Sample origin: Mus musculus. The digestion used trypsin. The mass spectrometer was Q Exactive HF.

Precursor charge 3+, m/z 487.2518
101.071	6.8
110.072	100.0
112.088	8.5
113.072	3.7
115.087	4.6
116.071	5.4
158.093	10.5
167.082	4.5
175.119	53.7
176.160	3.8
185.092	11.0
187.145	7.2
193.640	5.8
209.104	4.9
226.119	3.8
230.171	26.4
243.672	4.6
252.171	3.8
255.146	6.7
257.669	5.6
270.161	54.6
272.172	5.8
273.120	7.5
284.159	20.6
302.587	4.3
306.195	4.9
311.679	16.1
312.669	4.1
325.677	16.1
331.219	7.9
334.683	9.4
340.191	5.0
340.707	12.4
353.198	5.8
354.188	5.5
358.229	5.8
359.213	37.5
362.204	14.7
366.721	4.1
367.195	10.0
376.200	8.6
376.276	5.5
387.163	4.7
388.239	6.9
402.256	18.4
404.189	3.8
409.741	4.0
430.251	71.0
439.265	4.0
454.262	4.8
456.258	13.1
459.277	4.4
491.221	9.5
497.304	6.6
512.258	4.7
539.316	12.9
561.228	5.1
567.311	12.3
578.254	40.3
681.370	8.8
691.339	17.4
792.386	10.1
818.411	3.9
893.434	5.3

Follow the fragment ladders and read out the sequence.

Charge 3+ and m/z 487.2518 put the neutral mass of the precursor at 1458.734 Da.

y ions read from the C-terminal end; the starting point is water plus a proton (19.018):
y1 175.119: +156.101 = R
y3 404.189: +229.070 = a gap consistent with D + N
y4 491.221: +87.032 = S
y5 578.254: +87.033 = S
y6 691.339: +113.085 = L/I
y7 792.386: +101.047 = T
y8 893.434: +101.048 = T
Mass difference, last y ion to MH+: 566.31 = unidentified residues

The b ions, taken from the N-terminus, build up from a proton (1.007):
b1 359.213: +358.206 = E with the terminal +229.16
b2 430.251: +71.038 = A
b3 567.311: +137.060 = H

Result: [TMT6plex]-EAHTTLSS[229.070]R, incomplete where a mass is shown. Read L as L or I.

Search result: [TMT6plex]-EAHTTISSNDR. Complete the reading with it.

ND accounts for the 229.070 gap (calc. 229.070).
Total: 1458.727 Da calculated, 1458.734 Da from the precursor.

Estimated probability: 99%
Annotated peaks: 110.072 -> H immonium, 112.088 -> R-NH3 immonium, 158.093 -> y1-NH3, 175.119 -> y1, 209.104 -> internal AH, 230.171 -> intact tag, 273.120 -> y2-NH3, 284.159 -> b3++, 325.677 -> b4-H2O++, 331.219 -> a1, 334.683 -> b4++, 359.213 -> b1, 376.200 -> b5-H2O++, 387.163 -> y3-NH3, 402.256 -> a2, 404.189 -> y3, 430.251 -> b2, 491.221 -> y4, 539.316 -> a3, 561.228 -> y5-NH3, 567.311 -> b3, 578.254 -> y5, 691.339 -> y6, 792.386 -> y7, 893.434 -> y8